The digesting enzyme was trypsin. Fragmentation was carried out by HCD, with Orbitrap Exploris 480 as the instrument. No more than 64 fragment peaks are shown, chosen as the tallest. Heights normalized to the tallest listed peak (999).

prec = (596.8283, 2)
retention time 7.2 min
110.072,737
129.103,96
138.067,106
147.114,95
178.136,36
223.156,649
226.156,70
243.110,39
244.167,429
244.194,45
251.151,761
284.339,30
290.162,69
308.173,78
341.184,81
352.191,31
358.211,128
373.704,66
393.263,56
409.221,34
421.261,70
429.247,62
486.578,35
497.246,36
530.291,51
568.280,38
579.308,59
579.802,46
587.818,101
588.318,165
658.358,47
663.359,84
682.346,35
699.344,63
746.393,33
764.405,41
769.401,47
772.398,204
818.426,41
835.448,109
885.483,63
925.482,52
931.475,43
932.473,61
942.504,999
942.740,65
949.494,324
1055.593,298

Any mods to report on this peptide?
No.

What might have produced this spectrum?
HLGINQTANPK
Est. probability: 99%
Close rivals: none

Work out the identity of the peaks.
110.072,imm H
129.103,y1-H2O
147.114,y1
223.156,a2
226.156,y2-H2O
243.110,int(NQ)
244.167,y2
251.151,b2
290.162,b3-H2O
308.173,b3
341.184,y3-NH3
358.211,y3
373.704,b7-H2O++
393.263,a4
409.221,b8-H2O++
421.261,b4
429.247,y4
530.291,y5
587.818,prec-H2O++
588.318,prec-NH3++
658.358,y6
663.359,b6
746.393,b7-H2O
764.405,b7
772.398,y7
818.426,b8-NH3
835.448,b8
885.483,y8
925.482,y9-NH3
931.475,b9-H2O
932.473,b9-NH3
942.504,y9
949.494,b9
1055.593,y10

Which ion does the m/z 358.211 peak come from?
The ion y3 accounts for m/z 358.211: the last 3 residues (NPK), charge 1+.